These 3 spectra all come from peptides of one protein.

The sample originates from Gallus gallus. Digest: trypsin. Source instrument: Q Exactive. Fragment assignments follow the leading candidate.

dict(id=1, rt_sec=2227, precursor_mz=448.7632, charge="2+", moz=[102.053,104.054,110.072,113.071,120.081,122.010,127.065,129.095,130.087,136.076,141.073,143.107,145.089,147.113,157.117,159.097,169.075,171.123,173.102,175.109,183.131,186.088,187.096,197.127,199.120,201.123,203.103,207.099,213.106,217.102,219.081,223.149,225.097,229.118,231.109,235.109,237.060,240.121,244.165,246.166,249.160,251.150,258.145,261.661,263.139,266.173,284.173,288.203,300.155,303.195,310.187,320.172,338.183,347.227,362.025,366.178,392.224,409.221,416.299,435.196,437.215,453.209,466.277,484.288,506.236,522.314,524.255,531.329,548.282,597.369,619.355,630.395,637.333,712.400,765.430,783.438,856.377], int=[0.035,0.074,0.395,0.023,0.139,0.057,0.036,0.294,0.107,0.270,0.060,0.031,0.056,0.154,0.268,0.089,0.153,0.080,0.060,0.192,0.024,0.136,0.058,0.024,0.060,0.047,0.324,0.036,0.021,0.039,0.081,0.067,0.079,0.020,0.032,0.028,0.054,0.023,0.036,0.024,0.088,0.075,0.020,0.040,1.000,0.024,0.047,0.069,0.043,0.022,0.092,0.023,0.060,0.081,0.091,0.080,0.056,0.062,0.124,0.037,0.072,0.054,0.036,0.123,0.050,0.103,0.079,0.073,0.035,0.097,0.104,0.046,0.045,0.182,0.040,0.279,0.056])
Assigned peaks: {"147.113": "y(1) +K", "347.227": "y(3) +SI", "484.288": "y(4) +H", "597.369": "y(5) +L", "712.400": "y(6) +D", "783.438": "y(7) +A", "392.224": "y(7) 2+", "300.155": "b(3) +IAD", "637.333": "b(6) +LHS", "130.087": "y(1)-NH3", "466.277": "y(4)-H2O", "765.430": "y(7)-H2O", "320.172": "internal-LHS-H2O", "338.183": "internal-LHS", "366.178": "internal-DLH", "437.215": "internal-ADLH", "453.209": "internal-DLHS", "110.072": "H immonium"}
Sequence: IADLHSIK 0.99

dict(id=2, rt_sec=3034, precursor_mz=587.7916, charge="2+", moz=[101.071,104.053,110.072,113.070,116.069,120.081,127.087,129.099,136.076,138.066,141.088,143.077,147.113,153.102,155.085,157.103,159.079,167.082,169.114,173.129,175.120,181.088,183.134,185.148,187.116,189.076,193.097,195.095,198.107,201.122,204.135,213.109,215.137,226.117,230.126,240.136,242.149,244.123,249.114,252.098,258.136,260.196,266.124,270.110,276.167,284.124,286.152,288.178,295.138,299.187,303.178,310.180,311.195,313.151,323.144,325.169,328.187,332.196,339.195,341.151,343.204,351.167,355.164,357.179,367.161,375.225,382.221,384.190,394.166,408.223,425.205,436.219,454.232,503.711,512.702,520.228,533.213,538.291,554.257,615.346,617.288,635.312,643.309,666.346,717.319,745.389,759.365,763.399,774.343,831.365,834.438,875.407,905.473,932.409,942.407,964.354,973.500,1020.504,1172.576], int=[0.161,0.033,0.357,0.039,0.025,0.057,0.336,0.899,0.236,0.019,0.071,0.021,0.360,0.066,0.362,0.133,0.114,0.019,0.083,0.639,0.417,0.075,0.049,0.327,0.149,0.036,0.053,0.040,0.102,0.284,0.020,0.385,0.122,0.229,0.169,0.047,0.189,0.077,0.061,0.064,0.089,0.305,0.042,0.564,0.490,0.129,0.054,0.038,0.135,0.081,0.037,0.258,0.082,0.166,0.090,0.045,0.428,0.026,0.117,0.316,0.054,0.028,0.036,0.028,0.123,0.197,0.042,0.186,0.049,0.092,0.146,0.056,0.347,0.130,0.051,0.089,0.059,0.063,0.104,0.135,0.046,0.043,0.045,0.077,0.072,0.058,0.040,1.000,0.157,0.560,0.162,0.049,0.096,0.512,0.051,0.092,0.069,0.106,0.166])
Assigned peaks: {"147.113": "y(1) +K", "310.180": "y(2) +Y", "425.205": "y(3) +D", "538.291": "y(4) +L", "666.346": "y(6) +GA", "763.399": "y(7) +P", "834.438": "y(8) +A", "905.473": "y(9) +A", "1020.504": "y(10) +D", "270.110": "b(3) +GPD", "341.151": "b(4) +A", "325.169": "y(6)-NH3 2+", "745.389": "y(7)-H2O", "252.098": "b(3)-H2O", "394.166": "b(5)-H2O", "127.087": "a(2)", "313.151": "a(4)", "240.136": "internal-AAP", "242.149": "internal-GAL", "284.124": "internal-PDA", "355.164": "internal-PDAA", "357.179": "internal-GALD", "454.232": "internal-PGALD", "136.076": "Y immonium"}
Sequence: GPDAAPGALDYK 0.99

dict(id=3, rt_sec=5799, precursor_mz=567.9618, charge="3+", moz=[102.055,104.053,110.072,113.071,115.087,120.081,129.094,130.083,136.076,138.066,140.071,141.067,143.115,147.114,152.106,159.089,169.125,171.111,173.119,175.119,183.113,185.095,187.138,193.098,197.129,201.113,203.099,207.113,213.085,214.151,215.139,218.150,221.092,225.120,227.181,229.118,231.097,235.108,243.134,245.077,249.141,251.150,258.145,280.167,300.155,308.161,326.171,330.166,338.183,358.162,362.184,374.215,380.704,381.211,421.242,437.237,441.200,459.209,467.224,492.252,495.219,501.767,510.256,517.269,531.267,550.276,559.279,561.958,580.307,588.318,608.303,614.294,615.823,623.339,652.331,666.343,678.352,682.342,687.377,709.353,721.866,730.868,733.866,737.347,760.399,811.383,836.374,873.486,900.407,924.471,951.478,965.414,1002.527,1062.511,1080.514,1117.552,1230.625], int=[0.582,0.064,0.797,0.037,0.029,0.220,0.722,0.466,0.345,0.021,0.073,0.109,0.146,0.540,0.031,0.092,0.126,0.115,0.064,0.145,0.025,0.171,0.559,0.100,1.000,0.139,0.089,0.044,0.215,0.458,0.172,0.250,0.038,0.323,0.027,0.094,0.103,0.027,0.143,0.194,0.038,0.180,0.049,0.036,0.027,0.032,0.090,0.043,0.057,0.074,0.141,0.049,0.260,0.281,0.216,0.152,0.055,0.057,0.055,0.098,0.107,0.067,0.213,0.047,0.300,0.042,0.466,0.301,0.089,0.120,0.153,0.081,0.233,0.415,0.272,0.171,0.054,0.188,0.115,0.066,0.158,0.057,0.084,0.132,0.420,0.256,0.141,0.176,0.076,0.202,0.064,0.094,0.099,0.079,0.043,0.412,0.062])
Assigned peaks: {"147.114": "y(1) +K", "218.150": "y(2) +A", "381.211": "y(3) +Y", "510.256": "y(4) +E", "623.339": "y(5) +L", "760.399": "y(6) +H", "380.704": "y(6) 2+", "873.486": "y(7) +L", "1002.527": "y(8) +E", "501.767": "y(8) 2+", "1117.552": "y(9) +D", "559.279": "y(9) 2+", "615.823": "y(10) 2+ +I", "666.343": "y(11) 2+ +T", "730.868": "y(12) 2+ +E", "550.276": "y(9)-H2O 2+", "721.866": "y(12)-H2O 2+", "225.120": "b(2)-NH3", "682.342": "b(6)-H2O", "811.383": "b(7)-H2O", "924.471": "b(8)-H2O", "1062.511": "b(9)-NH3", "531.267": "b(9)-H2O 2+", "652.331": "b(11)-H2O 2+", "733.866": "b(12)-H2O 2+", "561.958": "prec-H2O 3+", "197.129": "internal-TI-H2O", "207.113": "internal-YA-CO", "215.139": "internal-TI", "229.118": "internal-ID", "231.097": "internal-ET", "235.108": "internal-YA", "243.134": "internal-LE", "245.077": "internal-DE", "251.150": "internal-LH", "330.166": "internal-TID", "358.162": "internal-IDE", "459.209": "internal-ETID", "495.219": "internal-DELH", "102.055": "E immonium", "110.072": "H immonium", "136.076": "Y immonium"}
Sequence: QLETIDELHLEYAK 0.99

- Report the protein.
  Alpha-actinin-4 (ACTN4, Q90734).

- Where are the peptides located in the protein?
  QLETIDELHLEYAK (515-528), IADLHSIK (590-597), GPDAAPGALDYK (881-892).

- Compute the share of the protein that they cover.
  They cover 34 of 904 residues (4%).